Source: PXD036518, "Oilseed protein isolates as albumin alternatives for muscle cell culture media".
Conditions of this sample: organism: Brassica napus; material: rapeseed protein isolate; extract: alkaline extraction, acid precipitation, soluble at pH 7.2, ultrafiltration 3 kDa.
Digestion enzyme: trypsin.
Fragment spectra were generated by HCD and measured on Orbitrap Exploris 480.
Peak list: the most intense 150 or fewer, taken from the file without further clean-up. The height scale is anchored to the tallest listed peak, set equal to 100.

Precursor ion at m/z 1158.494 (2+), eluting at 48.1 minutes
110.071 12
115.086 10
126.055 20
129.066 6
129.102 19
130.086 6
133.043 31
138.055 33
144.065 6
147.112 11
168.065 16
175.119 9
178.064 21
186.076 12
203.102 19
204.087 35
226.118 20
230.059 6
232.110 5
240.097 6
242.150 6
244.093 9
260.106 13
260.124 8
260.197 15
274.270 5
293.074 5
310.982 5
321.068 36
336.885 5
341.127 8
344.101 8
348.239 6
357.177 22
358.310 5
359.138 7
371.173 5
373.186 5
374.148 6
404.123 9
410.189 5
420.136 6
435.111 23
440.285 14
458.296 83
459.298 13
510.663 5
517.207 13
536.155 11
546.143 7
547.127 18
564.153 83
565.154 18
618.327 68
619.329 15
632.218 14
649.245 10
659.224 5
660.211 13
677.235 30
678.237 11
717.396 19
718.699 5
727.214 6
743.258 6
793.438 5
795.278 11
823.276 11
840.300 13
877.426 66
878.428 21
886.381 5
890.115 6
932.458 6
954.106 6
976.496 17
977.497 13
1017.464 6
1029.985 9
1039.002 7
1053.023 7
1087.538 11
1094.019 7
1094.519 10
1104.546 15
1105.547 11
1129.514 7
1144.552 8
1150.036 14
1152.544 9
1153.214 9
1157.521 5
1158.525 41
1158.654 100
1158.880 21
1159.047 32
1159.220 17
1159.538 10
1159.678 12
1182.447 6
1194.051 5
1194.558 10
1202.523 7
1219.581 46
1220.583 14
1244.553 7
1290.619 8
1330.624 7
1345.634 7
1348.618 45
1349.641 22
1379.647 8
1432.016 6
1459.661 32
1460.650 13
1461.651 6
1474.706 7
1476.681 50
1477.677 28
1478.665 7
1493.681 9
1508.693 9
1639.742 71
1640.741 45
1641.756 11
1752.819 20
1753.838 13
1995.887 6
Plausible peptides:
1) C(+57.02)C(+57.02)NELYQEDQVC(+57.02)VC(+57.02)PTLK - confident
Modifications: carbamidomethylation on C1, carbamidomethylation on C2, carbamidomethylation on C12 and carbamidomethylation on C14; Calculated monoisotopic mass: 2314.9691 Da; Explained intensity: 58%; Bond coverage: 15 of 17; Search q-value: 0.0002; Precursor neutral mass: 2314.973 Da; Specificity: one end was not made by the enzyme
Peak annotations: 129.10: y1-H2O, 130.09: y1-NH3, 133.04: a1, 147.11: y1, 232.11: internal VC(+57.02)-CO, 244.09: internal NE, 260.11: internal VC(+57.02), 260.20: y2, 293.07: a2, 321.07: b2, 341.13: internal C(+57.02)PT-H2O, 357.18: internal NEL, 359.14: internal C(+57.02)PT, 404.12: internal C(+57.02)NE, 420.14: internal C(+57.02)VC(+57.02), 435.11: b3, 440.29: y4-H2O, 458.30: y4, 459.30: y4 isotope, 517.21: internal C(+57.02)NEL, 536.16: a4, 546.14: b4-H2O, 547.13: b4-NH3, 564.15: b4, 565.15: b4 isotope, 618.33: y5, 619.33: y5 isotope, 649.25: a5, 659.22: b5-H2O, 660.21: b5-NH3, 677.24: b5, 678.24: b5 isotope, 717.40: y6, 823.28: b6-NH3, 840.30: b6, 877.43: y7, 878.43: y7 isotope, 976.50: y8, 977.50: y8 isotope, 1104.55: y9, 1105.55: y9 isotope, 1219.58: y10, 1220.58: y10 isotope, 1348.62: y11, 1459.66: y12-NH3, 1476.68: y12, 1477.68: y12 isotope, 1639.74: y13, 1640.74: y13 isotope, 1641.76: y13 2nd isotope, 1752.82: y14, 1753.84: y14 isotope